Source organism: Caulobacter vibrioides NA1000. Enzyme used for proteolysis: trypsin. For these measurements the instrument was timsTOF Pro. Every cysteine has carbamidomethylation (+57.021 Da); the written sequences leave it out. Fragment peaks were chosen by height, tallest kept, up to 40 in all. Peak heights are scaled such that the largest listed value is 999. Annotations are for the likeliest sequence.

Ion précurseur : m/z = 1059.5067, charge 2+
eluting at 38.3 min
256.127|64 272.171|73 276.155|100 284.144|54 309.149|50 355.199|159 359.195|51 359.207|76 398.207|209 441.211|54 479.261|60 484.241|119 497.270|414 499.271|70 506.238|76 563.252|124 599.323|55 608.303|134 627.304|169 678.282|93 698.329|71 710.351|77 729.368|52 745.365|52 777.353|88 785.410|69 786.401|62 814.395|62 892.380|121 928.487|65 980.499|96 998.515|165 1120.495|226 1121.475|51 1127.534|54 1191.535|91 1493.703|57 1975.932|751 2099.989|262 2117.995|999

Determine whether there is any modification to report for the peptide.
Yes. What should be reported: oxidation on M18.

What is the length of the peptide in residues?
The peptide has 21 residues.

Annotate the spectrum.
256.127,int(APS)
272.171,y2
355.199,int(PSAV)
359.207,y3
398.207,b5
479.261,b6-H2O
484.241,int(PSAVE)
497.270,b6
506.238,y4
563.252,y5
608.303,b7-H2O
678.282,y6
777.353,y7
786.401,a9
814.395,b9
892.380,y8
980.499,b11-H2O
998.515,b11
1120.495,y10
1127.534,y11-CH4SO
1191.535,y11
1975.932,y19
2117.995,prec

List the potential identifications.
AAPSAVETSLADLDVDGM[Oxidation]SPR (99%)

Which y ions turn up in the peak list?
y2, y3, y4, y5, y6, y7, y8, y10, y11 and y19.